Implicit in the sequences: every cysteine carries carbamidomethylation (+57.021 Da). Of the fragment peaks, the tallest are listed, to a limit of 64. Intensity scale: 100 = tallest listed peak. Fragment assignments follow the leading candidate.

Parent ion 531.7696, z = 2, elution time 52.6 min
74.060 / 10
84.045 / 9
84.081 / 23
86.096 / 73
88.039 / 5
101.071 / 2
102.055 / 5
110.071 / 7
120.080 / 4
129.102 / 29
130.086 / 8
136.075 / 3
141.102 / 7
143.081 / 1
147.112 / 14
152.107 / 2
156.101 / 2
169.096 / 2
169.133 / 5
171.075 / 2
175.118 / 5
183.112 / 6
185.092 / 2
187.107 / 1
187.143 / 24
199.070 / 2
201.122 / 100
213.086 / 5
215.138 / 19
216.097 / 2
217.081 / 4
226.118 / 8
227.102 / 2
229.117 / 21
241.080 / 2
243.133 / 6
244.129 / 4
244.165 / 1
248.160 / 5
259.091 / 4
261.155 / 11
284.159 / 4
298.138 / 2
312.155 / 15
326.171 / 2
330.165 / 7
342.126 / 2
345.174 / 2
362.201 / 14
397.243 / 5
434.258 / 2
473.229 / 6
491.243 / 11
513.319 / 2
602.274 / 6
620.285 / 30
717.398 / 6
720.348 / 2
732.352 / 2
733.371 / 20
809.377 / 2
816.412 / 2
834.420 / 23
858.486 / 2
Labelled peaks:
* 147.112 = y1
* 261.155 = y2
* 362.201 = y3
* 491.243 = y4
* 620.285 = y5
* 733.371 = y6
* 834.420 = y7
* 229.117 = b2
* 330.165 = b3
* 129.102 = y1-H2O
* 130.086 = y1-NH3
* 244.129 = y2-NH3
* 345.174 = y3-NH3
* 473.229 = y4-H2O
* 602.274 = y5-H2O
* 816.412 = y7-H2O
* 312.155 = b3-H2O
* 88.039 = a1
* 201.122 = a2
* 187.143 = internal LT-CO
* 215.138 = internal LT
* 216.097 = internal TN
* 241.080 = internal EE-H2O
* 243.133 = internal IE
* 259.091 = internal EE
* 74.060 = Imm-T
* 84.045 = Imm-E-H2O
* 84.081 = Imm-K-NH3
* 86.096 = Imm-L/I
* 102.055 = Imm-E
Rank 1: DLTIEETNK [0.99]
PTMs: none
Formula: C44H75N11O19
Error: +0.5 ppm
Share of listed intensity explained: 82%
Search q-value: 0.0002

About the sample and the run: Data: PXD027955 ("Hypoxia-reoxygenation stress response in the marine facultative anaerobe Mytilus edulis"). The analysed material came from Mytilus edulis. Sample conditions: material: digestive gland mitochondria; extract: phosphoprotein enrichment; treatment: hypoxia-reoxygenation (10 min anoxia, 15 min reoxygenation). Cleavage enzyme: trypsin. MS instrument: Q Exactive.